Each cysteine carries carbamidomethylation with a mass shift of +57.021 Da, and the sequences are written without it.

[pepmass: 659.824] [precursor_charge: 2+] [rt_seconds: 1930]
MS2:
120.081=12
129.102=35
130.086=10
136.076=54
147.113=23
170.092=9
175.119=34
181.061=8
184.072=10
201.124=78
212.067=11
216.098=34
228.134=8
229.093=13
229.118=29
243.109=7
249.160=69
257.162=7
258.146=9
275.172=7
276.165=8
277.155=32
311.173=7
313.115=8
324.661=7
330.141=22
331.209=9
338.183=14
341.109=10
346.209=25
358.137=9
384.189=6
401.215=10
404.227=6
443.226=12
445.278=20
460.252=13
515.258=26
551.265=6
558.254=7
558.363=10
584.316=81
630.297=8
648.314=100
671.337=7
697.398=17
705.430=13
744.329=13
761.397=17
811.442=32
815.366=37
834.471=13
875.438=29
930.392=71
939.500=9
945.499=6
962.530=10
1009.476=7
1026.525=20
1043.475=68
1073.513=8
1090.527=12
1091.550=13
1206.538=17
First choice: DISQNLPM[Oxidation]QTR 99%
Modified residues: oxidation on M8; Elemental formula: C53H91N17O20S; Theoretical neutral mass: 1317.6347 Da; Cleavages seen: 8 of 10; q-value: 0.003; Precursor neutral mass: 1317.633 Da; Order not fixed by the main ion series: D1-I2, S3-Q4
Peak labels:
- 175.119: y1+ +R
- 276.165: y2+ +T
- 404.227: y3+ +Q
- 551.265: y4+ +M[Oxidation]
- 648.314: y5+ +P
- 324.661: y5++
- 761.397: y6+ +L
- 875.438: y7+ +N
- 1090.527: y9+ +SQ
- 229.118: b2+ +DI
- 558.254: b5+ +SQN
- 671.337: b6+ +L
- 1043.475: b9+ +PM[Oxidation]Q
- 584.316: y5-CH4SO+
- 630.297: y5-H2O+
- 697.398: y6-CH4SO+
- 811.442: y7-CH4SO+
- 939.500: y8-CH4SO+
- 1073.513: y9-NH3+
- 201.124: a2+
- 330.141: internal SQN
- 443.226: internal ISQN

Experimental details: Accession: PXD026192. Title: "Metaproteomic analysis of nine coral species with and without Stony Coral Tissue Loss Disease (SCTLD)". Recorded for this sample: organism: Meandrina meandrites; material: coral nubbin (tissue with skeleton). The proteins underwent trypsin digestion. Instrument used: Orbitrap Fusion Lumos.